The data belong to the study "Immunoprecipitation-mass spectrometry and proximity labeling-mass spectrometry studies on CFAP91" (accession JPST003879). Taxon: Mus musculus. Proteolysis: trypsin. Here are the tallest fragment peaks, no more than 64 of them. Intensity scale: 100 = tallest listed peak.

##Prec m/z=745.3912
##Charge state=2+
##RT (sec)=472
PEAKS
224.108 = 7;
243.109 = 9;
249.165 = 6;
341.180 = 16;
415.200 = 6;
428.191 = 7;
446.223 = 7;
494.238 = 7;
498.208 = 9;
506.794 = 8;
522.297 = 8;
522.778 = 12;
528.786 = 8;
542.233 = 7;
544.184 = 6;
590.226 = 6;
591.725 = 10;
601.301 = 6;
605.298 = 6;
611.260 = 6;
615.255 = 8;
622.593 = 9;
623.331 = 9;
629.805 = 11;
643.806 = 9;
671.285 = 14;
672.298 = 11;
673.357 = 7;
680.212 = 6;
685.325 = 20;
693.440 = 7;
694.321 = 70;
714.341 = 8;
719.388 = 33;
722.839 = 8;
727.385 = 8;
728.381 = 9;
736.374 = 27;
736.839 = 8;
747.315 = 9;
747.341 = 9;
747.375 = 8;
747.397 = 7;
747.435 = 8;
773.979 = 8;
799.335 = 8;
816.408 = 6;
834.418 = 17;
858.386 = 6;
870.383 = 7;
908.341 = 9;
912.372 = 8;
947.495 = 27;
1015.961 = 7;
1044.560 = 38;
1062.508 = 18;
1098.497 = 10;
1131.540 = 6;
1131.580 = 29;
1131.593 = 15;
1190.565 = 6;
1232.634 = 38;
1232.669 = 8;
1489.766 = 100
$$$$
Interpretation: [+57.0215]-SLTSPLDDTEVKK - good
Elemental formula: C63H108N16O25
Theoretical neutral mass: 1488.7672 Da
Matched intensity: 43%
Backbone bonds with an ion: 7 of 12
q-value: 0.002
Protein: Vesicle-associated membrane protein-associated protein B (Vapb, Q9QY76)
Protein positions: 156-168
Organism: Mus musculus
Precursor neutral mass: 1488.768 Da
Order not fixed by the main ion series: D8-K13
Matched peaks: [(341.18, "b3-H2O"), (446.22, "b4"), (522.78, "y9++"), (671.29, "int PLDDTE"), (673.36, "y12++"), (719.39, "y6"), (736.37, "precursor-H2O++"), (816.41, "y7-H2O"), (834.42, "y7"), (947.50, "y8"), (1044.56, "y9"), (1098.50, "b10-H2O"), (1131.59, "y10"), (1232.63, "y11"), (1489.77, "precursor")]